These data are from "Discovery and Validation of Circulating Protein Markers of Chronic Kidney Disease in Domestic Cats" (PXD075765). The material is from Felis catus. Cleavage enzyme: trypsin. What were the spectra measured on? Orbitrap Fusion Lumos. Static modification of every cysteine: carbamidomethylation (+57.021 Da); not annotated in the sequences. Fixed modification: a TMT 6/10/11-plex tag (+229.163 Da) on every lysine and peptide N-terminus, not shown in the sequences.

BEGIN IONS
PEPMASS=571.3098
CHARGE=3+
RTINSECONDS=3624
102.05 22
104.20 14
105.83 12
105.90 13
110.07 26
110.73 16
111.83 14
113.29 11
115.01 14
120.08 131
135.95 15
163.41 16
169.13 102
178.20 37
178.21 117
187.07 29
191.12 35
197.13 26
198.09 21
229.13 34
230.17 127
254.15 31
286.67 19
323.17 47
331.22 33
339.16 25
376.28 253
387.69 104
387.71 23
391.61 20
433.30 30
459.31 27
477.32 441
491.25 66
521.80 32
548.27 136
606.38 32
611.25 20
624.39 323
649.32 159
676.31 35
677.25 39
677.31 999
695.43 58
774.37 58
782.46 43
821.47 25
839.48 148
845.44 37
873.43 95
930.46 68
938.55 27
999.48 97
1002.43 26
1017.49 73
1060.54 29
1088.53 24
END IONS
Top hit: TCGEPVGSAFTK
Match probability: 0.99
Mass error: +3.5 ppm; Explained intensity: 81%; Backbone bonds with an ion: 11 of 11; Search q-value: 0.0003; Protein match: CN hydrolase domain-containing protein (VNN1, A0ABI7XBF9); Position in protein: 452-463; Taxon: Felis catus
Peak identities: 376.28 = y1+ +K | 477.32 = y2+ +T | 624.39 = y3+ +F | 695.43 = y4+ +A | 782.46 = y5+ +S | 839.48 = y6+ +G | 938.55 = y7+ +V | 331.22 = b1+ +T | 491.25 = b2+ +C | 548.27 = b3+ +G | 677.31 = b4+ +E | 774.37 = b5+ +P | 873.43 = b6+ +V | 930.46 = b7+ +G | 1017.49 = b8+ +S | 1088.53 = b9+ +A | 459.31 = y2-H2O+ | 606.38 = y3-H2O+ | 821.47 = y6-H2O+ | 999.48 = b8-H2O+ | 649.32 = a4+ | 845.44 = a6+ | 169.13 = int. PV-CO | 187.07 = int. GE | 197.13 = int. PV | 254.15 = int. PVG | 102.05 = imm. E | 120.08 = imm. F | 230.17 = cleaved tag